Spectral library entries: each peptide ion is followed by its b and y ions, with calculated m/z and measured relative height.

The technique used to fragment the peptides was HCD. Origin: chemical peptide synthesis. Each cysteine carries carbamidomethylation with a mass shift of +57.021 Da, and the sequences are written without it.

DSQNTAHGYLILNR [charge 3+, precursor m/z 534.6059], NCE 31
175.119 : 18 = y1
203.066 : 33 = b2
289.162 : 17 = y2
377.659 : 2 = b7 2+
402.246 : 83 = y3
493.283 : 54 = y8 2+
515.330 : 69 = y4
528.801 : 21 = y9 2+
579.325 : 37 = y10 2+
636.346 : 89 = y11 2+
700.376 : 26 = y12 2+
743.892 : 5 = y13 2+
791.477 : 25 = y6
811.333 : 4 = b8
848.499 : 100 = y7
974.396 : 10 = b9
985.558 : 35 = y8
1056.595 : 11 = y9
1087.480 : 4 = b10
1157.643 : 4 = y10

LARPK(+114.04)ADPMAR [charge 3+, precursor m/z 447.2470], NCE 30
175.119 : 12 = y1
185.128 : 5 = b2
237.628 : 21 = y4 2+
246.156 : 5 = y2
295.142 : 2 = y5 2+
340.714 : 4 = b5 2+
341.230 : 12 = b3
377.197 : 12 = y3
433.746 : 3 = b7 2+
474.249 : 100 = y4
500.256 : 9 = y8 2+
578.306 : 16 = y9 2+
589.276 : 8 = y5
613.825 : 54 = y10 2+
660.313 : 7 = y6
751.457 : 4 = b6
866.484 : 11 = b7
902.451 : 2 = y7

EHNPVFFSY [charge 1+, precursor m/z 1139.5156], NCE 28
267.109 : 56 = b2
269.113 : 5 = y2
381.152 : 97 = b3
416.182 : 3 = y3
478.204 : 8 = b4
563.250 : 12 = y4
577.273 : 64 = b5
724.341 : 62 = b6
759.371 : 100 = y6
871.410 : 65 = b7
873.414 : 22 = y7
958.442 : 24 = b8
1010.473 : 8 = y8